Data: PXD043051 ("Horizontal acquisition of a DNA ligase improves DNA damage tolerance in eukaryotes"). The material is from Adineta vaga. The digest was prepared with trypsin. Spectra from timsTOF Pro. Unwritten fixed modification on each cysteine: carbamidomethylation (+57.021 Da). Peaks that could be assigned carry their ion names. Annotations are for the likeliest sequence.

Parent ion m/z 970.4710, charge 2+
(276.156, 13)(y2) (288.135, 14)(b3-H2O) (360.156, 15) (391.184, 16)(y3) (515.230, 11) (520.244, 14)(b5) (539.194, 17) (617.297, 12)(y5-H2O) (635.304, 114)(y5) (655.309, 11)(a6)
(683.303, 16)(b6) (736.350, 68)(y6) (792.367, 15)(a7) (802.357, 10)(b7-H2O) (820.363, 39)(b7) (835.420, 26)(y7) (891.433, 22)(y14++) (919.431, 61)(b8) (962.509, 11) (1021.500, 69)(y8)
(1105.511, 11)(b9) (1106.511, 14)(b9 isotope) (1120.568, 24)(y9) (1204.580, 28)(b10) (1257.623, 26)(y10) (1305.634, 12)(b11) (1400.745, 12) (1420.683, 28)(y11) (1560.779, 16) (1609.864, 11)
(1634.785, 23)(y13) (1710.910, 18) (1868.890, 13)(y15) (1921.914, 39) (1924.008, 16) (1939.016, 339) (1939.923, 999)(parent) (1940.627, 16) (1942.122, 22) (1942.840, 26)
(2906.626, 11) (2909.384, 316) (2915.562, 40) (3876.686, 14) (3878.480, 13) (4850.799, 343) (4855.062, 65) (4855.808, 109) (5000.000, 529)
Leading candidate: ASFVDYHVWVTPFDEK
Probability correct: 99%
Monoisotopic mass: 1938.9152 Da | Explained intensity: 46% | Bonds covered: 12 of 15 | From protein: Amine oxidase (EDS130_LOCUS7844, A0A813S0I9) | Position in protein: 543-558 | Precursor neutral mass: 1938.927 Da | Residues whose order the peaks leave open: V4-D5, P12-F13, E15-K16